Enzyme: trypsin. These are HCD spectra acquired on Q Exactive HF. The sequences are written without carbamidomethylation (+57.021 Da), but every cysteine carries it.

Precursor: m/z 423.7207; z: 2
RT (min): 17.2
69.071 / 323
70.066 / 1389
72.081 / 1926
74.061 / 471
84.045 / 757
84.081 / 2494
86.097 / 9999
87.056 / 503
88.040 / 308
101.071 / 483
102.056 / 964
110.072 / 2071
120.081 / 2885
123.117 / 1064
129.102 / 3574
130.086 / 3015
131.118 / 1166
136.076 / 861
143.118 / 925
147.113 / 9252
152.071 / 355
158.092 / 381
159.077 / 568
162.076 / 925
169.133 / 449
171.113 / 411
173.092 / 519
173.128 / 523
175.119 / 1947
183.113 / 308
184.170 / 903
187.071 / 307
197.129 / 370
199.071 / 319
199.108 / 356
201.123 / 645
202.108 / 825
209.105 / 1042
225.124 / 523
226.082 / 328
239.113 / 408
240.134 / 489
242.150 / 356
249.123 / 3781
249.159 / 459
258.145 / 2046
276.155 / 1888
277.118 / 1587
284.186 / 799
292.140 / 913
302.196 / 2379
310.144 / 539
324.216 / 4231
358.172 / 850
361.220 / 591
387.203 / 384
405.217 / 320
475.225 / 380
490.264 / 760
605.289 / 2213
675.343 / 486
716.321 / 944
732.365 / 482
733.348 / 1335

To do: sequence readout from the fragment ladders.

The neutral mass calculated from the precursor m/z 423.7207 and charge 2+ is 845.427 Da.

Here is the y series, read from the C-terminus and starting from water plus a proton (19.018):
y1 175.119: +156.101 = R
y3 361.220: +186.101 = perhaps S + V (order unknown)
y4 490.264: +129.044 = E
y5 605.289: +115.025 = D
y6 733.348: +128.059 = Q
The whole peptide (MH+) lies 113.09 above the last y ion, matching L/I

The steps fix LQDE[186.101 Da]R, where a mass stands for residues that they leave open. Mass does not tell L from I, so L stands for either.

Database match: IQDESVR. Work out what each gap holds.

SV accounts for the 186.101 gap (calc. 186.100).
Total: 845.424 Da calculated, 845.427 Da from the precursor.

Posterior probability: 98%
Peak labels: 72.08 imm. V; 84.05 imm. E-18; 86.10 imm. L/I; 88.04 imm. D; 101.07 imm. Q; 102.06 imm. E; 158.09 y1-17; 175.12 y1; 225.12 b2-17; 242.15 b2; 358.17 y6-18^2; 361.22 y3; 490.26 y4; 605.29 y5; 716.32 y6-17; 733.35 y6